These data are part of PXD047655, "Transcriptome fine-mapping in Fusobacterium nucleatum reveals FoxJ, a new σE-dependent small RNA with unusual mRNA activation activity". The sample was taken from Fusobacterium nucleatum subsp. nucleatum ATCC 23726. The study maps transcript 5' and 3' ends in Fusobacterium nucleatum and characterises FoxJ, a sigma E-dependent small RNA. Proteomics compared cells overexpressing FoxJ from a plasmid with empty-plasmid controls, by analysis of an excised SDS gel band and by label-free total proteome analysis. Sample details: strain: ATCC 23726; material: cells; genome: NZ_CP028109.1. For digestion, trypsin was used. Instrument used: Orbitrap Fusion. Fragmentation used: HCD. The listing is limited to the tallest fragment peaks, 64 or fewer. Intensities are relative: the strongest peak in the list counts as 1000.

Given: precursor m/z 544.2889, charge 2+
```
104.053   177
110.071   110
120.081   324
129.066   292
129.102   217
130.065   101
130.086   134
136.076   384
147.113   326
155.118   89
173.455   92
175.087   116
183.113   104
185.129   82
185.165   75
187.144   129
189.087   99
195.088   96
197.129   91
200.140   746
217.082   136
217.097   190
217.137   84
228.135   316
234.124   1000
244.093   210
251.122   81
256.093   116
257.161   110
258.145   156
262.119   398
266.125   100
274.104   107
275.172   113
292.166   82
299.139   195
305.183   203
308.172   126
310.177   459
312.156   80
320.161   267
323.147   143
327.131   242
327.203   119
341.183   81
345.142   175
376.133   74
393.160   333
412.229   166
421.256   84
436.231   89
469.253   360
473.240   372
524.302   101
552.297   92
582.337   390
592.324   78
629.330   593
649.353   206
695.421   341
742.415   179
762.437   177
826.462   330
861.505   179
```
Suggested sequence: NFMIIGHQK (prob. 99%)
Modifications: none | Chemical formula: C49H78N14O12S | Calculated monoisotopic mass: 1086.5644 Da | Mass error: -1.1 ppm | Intensity explained: 42% | Bond coverage: 7 of 8 | Protein: Acetyl-coenzyme A carboxylase carboxyl transferase subunit alpha (accA, Q8RG99) | Taxon: Fusobacterium nucleatum | Measured neutral mass: 1086.563 Da | Residues the ladder does not order: N1-F2
Interpreted peaks: 234.12 (a2), 262.12 (b2), 582.34 (y5), 469.25 (y4), 695.42 (y6), 393.16 (b3), 826.46 (y7), 147.11 (y1), 120.08 (immonium F), 129.10 (y1-H2O), 104.05 (immonium M), 412.23 (y3), 258.15 (y2-NH3), 323.15 (internal GHQ), 130.09 (y1-NH3), 308.17 (internal IGH), 275.17 (y2), 110.07 (immonium H), 257.16 (y2-H2O), 436.23 (internal IGHQ), 421.26 (internal IIGH), 376.13 (b3-NH3)
Likely also present: NIVIGTSVTGK (2+, m/z 544.82): 228.14 (b2), 305.18 (y3), 327.20 (b3), 649.35 (y7), 762.44 (y8), 861.51 (y9)